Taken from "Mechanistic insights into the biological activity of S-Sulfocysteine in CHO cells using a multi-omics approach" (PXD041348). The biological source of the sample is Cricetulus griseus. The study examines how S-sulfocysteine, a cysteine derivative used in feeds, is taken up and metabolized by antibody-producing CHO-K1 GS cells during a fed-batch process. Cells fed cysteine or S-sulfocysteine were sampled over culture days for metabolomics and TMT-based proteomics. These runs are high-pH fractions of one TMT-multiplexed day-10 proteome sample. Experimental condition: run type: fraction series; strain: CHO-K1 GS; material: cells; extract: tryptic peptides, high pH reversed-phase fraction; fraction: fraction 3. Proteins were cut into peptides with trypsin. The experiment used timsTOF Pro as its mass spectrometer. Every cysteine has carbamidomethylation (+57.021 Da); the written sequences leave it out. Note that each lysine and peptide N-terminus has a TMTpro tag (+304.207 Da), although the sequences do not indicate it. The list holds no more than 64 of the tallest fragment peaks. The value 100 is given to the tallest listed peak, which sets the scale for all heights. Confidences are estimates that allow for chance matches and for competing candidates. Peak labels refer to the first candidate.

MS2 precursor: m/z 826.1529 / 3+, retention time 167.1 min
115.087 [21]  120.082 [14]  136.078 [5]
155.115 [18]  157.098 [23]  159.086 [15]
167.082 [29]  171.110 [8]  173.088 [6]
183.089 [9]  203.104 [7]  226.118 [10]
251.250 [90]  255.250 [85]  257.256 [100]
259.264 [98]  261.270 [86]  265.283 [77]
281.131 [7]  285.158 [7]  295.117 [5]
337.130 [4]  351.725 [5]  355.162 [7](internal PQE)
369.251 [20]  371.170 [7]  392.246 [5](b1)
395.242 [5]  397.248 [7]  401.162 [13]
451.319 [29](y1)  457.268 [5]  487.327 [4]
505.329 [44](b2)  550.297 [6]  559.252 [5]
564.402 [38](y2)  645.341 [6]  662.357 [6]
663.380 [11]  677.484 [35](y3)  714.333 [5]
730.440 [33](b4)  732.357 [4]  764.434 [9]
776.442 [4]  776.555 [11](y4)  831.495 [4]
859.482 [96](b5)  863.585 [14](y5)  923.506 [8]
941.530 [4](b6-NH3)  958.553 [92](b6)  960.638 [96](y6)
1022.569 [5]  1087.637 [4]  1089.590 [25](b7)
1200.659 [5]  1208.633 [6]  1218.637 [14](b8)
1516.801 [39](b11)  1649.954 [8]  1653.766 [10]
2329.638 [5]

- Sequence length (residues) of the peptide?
  It contains 17 residues.

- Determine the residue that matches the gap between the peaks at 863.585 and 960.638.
  The distance between the peaks is 97.053, which fits the residue mass of proline (P), 97.053.

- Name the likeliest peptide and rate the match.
  SLPQEVMEANLPSVLLK
Est. probability: 0.99

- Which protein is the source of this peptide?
  Putative small subunit processome component 20 like protein (H671_1g1908, A0A061IKS1), residues 1838 to 1854; number of other genes with the same peptide: 1.